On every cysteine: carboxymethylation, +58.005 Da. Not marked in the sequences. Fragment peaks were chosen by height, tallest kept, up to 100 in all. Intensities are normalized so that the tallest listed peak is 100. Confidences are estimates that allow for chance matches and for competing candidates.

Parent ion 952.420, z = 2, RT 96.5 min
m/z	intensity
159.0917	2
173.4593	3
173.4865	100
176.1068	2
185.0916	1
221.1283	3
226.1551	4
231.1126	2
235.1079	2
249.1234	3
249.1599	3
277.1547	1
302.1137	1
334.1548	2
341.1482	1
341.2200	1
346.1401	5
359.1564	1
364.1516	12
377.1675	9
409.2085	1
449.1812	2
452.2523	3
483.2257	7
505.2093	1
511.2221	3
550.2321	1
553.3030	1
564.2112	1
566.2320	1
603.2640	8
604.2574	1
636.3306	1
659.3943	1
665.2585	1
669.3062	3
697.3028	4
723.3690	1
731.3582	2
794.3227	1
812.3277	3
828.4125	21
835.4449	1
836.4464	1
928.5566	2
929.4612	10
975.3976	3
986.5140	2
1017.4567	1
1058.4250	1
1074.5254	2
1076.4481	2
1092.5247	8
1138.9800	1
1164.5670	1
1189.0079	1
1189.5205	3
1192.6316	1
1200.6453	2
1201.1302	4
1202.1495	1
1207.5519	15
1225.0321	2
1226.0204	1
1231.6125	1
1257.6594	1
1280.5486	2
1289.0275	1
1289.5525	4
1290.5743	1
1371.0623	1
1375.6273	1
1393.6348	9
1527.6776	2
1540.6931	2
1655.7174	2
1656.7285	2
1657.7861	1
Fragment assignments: 377.17 (y4+), 603.26 (y6+ +PE), 731.36 (y7+ +K), 828.41 (y8+ +P), 929.46 (y9+ +T), 1092.52 (y10+ +Y), 1207.55 (y11+ +D), 1393.63 (y12+ +W), 1540.69 (y13+ +F), 1655.72 (y14+ +D), 249.12 (b2+ +FT), 364.15 (b3+ +D), 511.22 (b4+ +F), 697.30 (b5+ +W), 812.33 (b6+ +D), 975.40 (b7+ +Y), 1076.45 (b8+ +T), 1527.68 (b12+), 359.16 (y4-H2O+), 1074.53 (y10-H2O+), 1375.63 (y12-H2O+), 231.11 (b2-H2O+), 346.14 (b3-H2O+), 794.32 (b6-H2O+), 1058.43 (b8-H2O+), 221.13 (a2+), 483.23 (a4+), 669.31 (a5+), 185.09 (internal PS), 226.16 (internal PK), 302.11 (internal WD), 334.15 (internal FW), 449.18 (internal DFW), 452.25 (internal PKPE), 550.23 (internal TDFW), 564.21 (internal DFWD), 159.09 (immonium W), 1656.73 (y14+ M+1)
Top hit: FTDFWDYTPKPEPSSS, probability 0.99
Modifications: none | Formula: C89H118N18O29 | Theoretical neutral mass: 1902.8312 Da | Share of listed intensity explained: 50% | Source protein: Apolipoprotein C-III (APOC3, P27917) | Taxon: Sus scrofa | Precursor neutral mass: 1902.825 Da

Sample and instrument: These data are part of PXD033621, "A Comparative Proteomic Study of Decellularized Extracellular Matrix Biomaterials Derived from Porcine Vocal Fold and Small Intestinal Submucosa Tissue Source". Organism of origin: Sus scrofa. Sample details: material: vocal fold; treatment: native (not decellularized). Proteolytic enzyme: trypsin. The measurements were made on Orbitrap Fusion.